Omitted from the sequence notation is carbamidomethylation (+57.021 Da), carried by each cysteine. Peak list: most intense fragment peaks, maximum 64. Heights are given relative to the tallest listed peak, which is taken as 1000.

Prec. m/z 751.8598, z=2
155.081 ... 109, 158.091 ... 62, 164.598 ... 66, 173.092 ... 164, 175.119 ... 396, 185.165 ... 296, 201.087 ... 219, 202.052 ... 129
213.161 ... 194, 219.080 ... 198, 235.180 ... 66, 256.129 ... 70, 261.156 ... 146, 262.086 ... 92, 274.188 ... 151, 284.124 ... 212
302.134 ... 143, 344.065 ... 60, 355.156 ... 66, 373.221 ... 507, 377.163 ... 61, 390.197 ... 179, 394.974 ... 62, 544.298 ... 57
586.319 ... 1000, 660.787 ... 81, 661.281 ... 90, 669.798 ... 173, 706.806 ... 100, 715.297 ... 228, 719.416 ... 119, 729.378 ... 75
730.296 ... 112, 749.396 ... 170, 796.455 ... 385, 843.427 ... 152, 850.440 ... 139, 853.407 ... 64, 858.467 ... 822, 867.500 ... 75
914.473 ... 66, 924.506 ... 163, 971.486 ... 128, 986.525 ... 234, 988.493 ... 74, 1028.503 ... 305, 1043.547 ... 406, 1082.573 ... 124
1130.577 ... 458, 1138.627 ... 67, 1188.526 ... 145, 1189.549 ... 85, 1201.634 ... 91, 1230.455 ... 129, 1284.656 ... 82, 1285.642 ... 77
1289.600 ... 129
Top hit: AM(+15.99)SDSAGAPIPVEGGK, very high
Formula: C62H103N17O24S; Mass error: -2.1 ppm; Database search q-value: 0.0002; Protein: Periplasmic or secreted protein (Rmet_2793, Q1LJL0); Neutral mass: 1501.705 Da
Annotation: y6 (586.319); y8 (796.455); b2 (219.080); y4 (390.197); y10 (924.506); y3 (261.156); y12 (1082.573); b2-CH4SO (155.081); y14 (1284.656); y9 (867.500); b10-CH4SO (853.407)

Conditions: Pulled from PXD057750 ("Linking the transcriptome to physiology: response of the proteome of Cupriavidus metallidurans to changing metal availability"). Material from Cupriavidus metallidurans CH34 was analysed. Sample details: medium: Tris-buffered mineral salt medium with sodium gluconate. Digest: trypsin. The peptide ions were fragmented by HCD; the mass spectrometer was Orbitrap Exploris 480.